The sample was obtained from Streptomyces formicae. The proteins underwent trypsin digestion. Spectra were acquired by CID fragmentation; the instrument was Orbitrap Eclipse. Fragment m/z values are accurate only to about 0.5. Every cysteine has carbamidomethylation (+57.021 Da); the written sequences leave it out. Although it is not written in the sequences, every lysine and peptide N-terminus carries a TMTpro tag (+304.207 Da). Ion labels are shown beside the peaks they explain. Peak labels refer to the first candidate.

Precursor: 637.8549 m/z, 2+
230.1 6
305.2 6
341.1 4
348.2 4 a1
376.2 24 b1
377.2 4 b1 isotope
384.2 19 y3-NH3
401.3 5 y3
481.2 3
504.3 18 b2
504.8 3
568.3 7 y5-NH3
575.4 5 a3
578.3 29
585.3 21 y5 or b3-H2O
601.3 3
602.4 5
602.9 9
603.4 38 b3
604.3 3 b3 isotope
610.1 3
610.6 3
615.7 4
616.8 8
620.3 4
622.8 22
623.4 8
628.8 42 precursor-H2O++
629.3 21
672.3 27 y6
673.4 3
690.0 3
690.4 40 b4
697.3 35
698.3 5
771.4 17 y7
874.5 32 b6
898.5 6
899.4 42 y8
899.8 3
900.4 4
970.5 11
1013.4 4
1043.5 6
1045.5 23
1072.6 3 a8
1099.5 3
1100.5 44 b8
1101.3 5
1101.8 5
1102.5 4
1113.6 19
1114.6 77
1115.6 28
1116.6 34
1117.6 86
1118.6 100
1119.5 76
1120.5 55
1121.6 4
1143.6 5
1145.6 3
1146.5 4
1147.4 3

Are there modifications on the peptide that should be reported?
No, none to report.

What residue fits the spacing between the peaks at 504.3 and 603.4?
With a residue mass of 99.1, valine (V) matches the gap of 99.1.

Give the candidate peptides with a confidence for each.
AQVSPSPER (high, 99%)

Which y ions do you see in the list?
y3, y6, y7 and y8.

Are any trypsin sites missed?
Count: 0.

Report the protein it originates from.
Transcriptional factor in putative operon for degradation of branched-chain alkanes, nitroalkanes and may be also cyclic ketones, alkenoic acids (KY5_7028, A0A291QKL0), residues 18 to 26.